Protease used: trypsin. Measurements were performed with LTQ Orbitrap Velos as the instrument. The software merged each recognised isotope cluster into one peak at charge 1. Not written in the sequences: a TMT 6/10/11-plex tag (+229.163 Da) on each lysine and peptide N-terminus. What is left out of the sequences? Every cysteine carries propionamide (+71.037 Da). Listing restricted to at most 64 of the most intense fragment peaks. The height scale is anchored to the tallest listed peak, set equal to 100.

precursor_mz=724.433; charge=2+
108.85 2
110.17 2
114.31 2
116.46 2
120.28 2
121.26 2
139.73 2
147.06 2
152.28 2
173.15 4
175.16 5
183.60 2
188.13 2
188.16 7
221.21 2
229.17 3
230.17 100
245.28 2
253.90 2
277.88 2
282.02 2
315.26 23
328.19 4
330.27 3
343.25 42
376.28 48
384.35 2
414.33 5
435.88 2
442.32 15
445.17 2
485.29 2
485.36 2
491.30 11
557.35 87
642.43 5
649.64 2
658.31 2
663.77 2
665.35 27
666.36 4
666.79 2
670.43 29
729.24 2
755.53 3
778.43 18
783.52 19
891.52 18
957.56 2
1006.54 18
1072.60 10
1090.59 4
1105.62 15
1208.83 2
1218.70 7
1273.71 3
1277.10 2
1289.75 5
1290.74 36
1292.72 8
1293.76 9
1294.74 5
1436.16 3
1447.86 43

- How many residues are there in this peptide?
  8 residues.

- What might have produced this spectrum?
  LVDIICDK
Confidence: confident
Other candidates: none found

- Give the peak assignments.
  whole tag (230.17), a(1)+ (315.26), int(VDI) (328.19), b(1)+ (343.25), y(1)+ (376.28), a(2)+ (414.33), b(2)+ (442.32), y(2)+ (491.30), b(3)+ (557.35), y(3)+ (665.35), b(4)+ (670.43), a(5)+ (755.53), y(4)+ (778.43), b(5)+ (783.52), y(5)+ (891.52), b(6)+ (957.56), y(6)+ (1006.54), b(7)+ (1072.60), y(7)+ (1105.62), p+ (1447.86)

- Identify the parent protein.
  Ras-related protein Rab-3C (Rab3c, P62823), residues 187 to 194 (not unique: other genes encoding it, 1).

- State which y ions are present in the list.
  y1, y2, y3, y4, y5, y6 and y7.

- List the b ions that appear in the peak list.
  b1, b2, b3, b4, b5, b6 and b7.

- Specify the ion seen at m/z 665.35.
  It is y(3)+ at m/z 665.35: the last 3 residues (CDK), charge 1+.